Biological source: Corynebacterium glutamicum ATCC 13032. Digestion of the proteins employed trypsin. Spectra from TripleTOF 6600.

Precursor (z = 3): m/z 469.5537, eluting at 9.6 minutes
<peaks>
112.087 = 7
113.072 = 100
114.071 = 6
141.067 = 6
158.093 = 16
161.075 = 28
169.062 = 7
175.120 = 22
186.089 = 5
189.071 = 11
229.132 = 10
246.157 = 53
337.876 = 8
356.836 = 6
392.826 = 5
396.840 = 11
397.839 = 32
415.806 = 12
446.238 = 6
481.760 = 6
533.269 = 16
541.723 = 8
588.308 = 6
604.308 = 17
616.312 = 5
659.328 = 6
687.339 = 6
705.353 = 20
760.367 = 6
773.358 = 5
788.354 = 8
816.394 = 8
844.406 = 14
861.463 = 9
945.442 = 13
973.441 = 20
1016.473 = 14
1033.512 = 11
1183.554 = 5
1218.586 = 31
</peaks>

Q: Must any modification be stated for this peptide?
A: No, none.

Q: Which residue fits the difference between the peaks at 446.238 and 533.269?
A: The separation is 87.031, consistent with serine (S) at residue mass 87.032.

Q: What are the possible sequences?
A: GMGQGDRTASAEAR, probability 99%

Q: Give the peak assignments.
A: {"y1": 175.120, "y2": 246.157, "y4": 446.238, "y5": 533.269, "y6": 604.308, "y7": 705.353, "y8": 861.463, "y10": 1033.512, "y12": 1218.586, "b2": 189.071, "y1-NH3": 158.093, "y2-NH3": 229.132, "y7-H2O": 687.339, "y10-NH3": 1016.473, "a2": 161.075, "int(GQ)": 186.089, "imm R-NH3": 112.087}

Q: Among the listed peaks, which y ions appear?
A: y1, y2, y4, y5, y6, y7, y8, y10 and y12.